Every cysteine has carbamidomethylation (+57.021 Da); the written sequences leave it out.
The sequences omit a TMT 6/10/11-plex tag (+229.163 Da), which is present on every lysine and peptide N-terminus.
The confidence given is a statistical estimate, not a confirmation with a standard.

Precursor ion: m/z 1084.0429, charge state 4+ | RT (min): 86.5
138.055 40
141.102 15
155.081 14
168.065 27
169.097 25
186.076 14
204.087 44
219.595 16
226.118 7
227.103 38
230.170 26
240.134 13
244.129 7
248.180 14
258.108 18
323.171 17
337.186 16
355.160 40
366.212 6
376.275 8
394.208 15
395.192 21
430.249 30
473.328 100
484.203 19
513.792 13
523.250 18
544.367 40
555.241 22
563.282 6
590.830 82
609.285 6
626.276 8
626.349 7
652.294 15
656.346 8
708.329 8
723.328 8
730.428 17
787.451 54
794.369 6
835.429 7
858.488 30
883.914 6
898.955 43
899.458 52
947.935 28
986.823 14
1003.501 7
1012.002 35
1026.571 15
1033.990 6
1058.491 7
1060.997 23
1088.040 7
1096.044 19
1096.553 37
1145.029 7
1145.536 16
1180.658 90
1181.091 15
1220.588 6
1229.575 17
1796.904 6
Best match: AEPEKS(+79.97)EGAAEEQPEPAPAPEQEAAAPGPAAGGEAPK, high
PTMs: phosphorylation on S6 | Molecular formula: C175[13C]12H294N44[15N]3O68P | Theoretical neutral mass: 4332.1044 Da | Error: +8.8 ppm | Intensity explained: 80% | Source protein: Brain acid soluble protein 1 (Basp1, Q91XV3) | Protein positions: 87-123 | Organism: Mus musculus | Observed mass: 4332.142 Da
Peak identities:
141.102: internal PA-CO
155.081: internal PG
169.097: internal PA
226.118: internal QP
227.103: internal EP
230.170: whole tag
240.134: internal APA
258.108: internal EQ
323.171: internal APGP
337.186: internal PAPA
355.160: internal EQP
376.275: y1
394.208: internal PGPAA
395.192: internal PEPA
430.249: b2
473.328: y2
484.203: internal EEQP
513.792: y9²⁺
523.250: internal PAPEQ
544.367: y3
555.241: internal PEQEA
563.282: internal PEPAPA
590.830: y11²⁺
626.276: internal PEQEAA
626.349: y12²⁺
652.294: internal PAPEQE
656.346: b4
730.428: y5
787.451: y6
858.488: y7
883.914: b12²⁺
898.955: b13-H3PO4²⁺
899.458: b13-H3PO4²⁺ 13C
947.935: b13²⁺
1012.002: b15-H3PO4²⁺
1026.571: y9
1060.997: b15²⁺
1096.044: b17-H3PO4²⁺
1096.553: b17-H3PO4²⁺ 13C
1145.029: b17²⁺
1145.536: b17²⁺ 13C
1180.658: y11
1796.904: b13-H3PO4

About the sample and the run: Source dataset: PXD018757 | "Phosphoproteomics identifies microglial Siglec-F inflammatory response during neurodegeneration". The origin of the sample is Mus musculus. Peptides were produced with trypsin as the protease. Precursors were fragmented using HCD.